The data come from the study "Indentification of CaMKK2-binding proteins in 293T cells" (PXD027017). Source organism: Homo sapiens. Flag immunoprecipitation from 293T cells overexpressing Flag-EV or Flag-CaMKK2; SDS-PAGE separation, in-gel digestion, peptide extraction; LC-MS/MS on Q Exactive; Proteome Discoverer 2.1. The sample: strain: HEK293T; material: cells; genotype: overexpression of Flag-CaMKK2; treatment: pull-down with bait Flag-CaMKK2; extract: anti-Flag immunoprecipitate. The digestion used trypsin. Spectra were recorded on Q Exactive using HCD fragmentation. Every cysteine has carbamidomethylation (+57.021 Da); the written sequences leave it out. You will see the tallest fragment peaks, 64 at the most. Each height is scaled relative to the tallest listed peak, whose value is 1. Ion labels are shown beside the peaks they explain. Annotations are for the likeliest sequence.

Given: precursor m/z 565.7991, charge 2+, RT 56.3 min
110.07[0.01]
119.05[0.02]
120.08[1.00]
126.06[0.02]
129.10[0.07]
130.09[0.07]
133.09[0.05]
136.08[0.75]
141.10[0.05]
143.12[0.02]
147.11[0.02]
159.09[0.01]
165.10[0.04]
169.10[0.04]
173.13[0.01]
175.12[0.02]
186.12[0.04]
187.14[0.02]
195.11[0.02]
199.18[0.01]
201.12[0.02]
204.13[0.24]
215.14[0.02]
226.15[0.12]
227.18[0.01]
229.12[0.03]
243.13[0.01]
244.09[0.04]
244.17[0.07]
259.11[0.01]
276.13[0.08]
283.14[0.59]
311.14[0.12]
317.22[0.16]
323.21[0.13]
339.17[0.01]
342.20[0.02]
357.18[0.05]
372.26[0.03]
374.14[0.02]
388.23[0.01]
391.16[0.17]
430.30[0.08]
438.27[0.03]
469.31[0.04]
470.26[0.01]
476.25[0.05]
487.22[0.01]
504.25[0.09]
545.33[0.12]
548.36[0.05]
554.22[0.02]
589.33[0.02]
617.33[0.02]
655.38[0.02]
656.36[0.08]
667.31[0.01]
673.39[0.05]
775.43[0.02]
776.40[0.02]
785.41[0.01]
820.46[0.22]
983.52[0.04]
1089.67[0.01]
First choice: no peptide assigned